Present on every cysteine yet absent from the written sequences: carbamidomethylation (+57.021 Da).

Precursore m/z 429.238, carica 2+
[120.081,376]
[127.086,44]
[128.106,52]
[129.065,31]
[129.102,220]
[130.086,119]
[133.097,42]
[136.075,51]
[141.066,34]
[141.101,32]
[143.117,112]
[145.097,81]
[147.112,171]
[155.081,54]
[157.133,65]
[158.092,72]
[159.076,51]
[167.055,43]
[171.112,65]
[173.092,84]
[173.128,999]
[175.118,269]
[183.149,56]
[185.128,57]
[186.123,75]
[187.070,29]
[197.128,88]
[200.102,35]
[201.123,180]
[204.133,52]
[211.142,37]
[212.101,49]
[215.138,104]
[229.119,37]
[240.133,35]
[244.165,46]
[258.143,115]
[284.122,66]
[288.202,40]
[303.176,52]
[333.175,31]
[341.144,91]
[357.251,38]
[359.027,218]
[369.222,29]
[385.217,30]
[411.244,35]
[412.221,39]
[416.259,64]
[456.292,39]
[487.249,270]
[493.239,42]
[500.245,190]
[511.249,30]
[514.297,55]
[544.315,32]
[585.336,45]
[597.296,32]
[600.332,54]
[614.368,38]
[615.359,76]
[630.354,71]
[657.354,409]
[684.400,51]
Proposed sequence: SLGLGPGEK - 0.98
Mods: none
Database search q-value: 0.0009
Protein: S1 RNA-binding domain-containing protein 1 (Srbd1, Q497V5)
Position in protein: 951-959
Observed mass: 856.461 Da
Fragment ions:
| m/z | ion |
|---|---|
| 129.102 | y1-H2O |
| 130.086 | y1-NH3 |
| 147.112 | y1 |
| 173.128 | a2 |
| 201.123 | b2 |
| 212.101 | GPG internal |
| 240.133 | b3-H2O |
| 258.143 | b3 |
| 284.122 | PGE internal |
| 333.175 | y3 |
| 341.144 | GPGE internal |
| 412.221 | y4-H2O |
| 487.249 | y5 |
| 600.332 | y6 |
| 657.354 | y7 |

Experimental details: Sample organism: Mus musculus. The sample: material: male germ cells; fraction: fraction 1. Enzymatic digestion was performed using trypsin. Instrument = Q Exactive HF; fragmentation = HCD.